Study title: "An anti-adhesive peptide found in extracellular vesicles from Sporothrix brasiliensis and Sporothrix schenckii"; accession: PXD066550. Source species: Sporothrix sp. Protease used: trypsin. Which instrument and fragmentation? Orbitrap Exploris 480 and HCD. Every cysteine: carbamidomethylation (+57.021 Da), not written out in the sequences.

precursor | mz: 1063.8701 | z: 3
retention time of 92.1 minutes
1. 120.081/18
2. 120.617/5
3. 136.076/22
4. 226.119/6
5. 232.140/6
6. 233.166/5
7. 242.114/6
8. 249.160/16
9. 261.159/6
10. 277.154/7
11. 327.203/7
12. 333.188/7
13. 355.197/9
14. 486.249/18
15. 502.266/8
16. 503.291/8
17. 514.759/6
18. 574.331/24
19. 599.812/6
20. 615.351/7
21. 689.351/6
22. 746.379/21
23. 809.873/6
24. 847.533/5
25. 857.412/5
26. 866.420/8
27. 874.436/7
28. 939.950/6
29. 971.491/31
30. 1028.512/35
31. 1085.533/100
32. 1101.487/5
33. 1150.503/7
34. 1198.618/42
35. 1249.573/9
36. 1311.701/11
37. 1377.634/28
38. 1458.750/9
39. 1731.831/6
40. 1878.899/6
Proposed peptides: {"YLDDDTIYHIQPSGLFIIGGPQGDAGLTGR": "confident, 99%"}
PTMs: none | Chemical formula: C143H217N37O46 | Theoretical neutral mass: 3188.5778 Da | Share of listed intensity explained: 93% | Bond coverage: 17 of 29 | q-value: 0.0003 | Protein: S-adenosylmethionine synthase (SAM2, A0ABP0DUQ7) | Precursor neutral mass: 3188.588 Da
Fragment annotation:
  232.140 y2
  333.188 y3
  503.291 y5
  574.331 y6
  689.351 y7
  746.379 y8
  874.436 y9
  971.491 y10
  486.249 y10++
  1028.512 y11
  514.759 y11++
  1085.533 y12
  1198.618 y13
  599.812 y13++
  1311.701 y14
  277.154 b2
  1249.573 b10
  1377.634 b11
  809.873 b14++
  1731.831 b15
  866.420 b15++
  1878.899 b16
  939.950 b16++
  857.412 y9-NH3
  249.160 a2
  226.119 internal QP
  233.166 internal LF-CO
  242.114 internal PSG
  261.159 internal LF
  355.197 internal PSGL
  502.266 internal PSGLF
  615.351 internal PSGLFI
  120.081 Imm-F
  136.076 Imm-Y